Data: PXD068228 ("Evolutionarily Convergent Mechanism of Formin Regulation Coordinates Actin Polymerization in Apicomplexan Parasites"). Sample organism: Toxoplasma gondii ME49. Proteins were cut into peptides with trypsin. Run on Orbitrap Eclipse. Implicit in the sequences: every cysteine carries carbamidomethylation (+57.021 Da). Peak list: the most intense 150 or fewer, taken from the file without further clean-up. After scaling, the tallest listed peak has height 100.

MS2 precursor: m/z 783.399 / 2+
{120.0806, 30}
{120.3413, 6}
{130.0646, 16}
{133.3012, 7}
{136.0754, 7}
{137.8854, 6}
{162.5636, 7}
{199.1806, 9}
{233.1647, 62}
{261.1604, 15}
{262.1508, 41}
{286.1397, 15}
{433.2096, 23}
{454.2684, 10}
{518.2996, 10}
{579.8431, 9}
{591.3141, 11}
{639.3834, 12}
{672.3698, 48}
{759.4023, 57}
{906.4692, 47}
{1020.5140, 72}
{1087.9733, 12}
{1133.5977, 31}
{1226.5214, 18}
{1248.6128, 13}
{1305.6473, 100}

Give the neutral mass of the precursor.
Evaluating 2 × (m/z − 1.00728) gives 1564.783 Da.

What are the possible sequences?
  FIGDINFSPVVDSR (high, 99%)

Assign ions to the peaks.
262.1508: y2
672.3698: y6
759.4023: y7
906.4692: y8
1020.5140: y9
1133.5977: y10
1305.6473: y12
261.1604: b2
433.2096: b4
233.1647: a2
286.1397: int IGD
120.0806: imm(F)

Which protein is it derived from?
Aspartyl protease ASP1 (ASP1, S8F3D0), residues 437 to 450.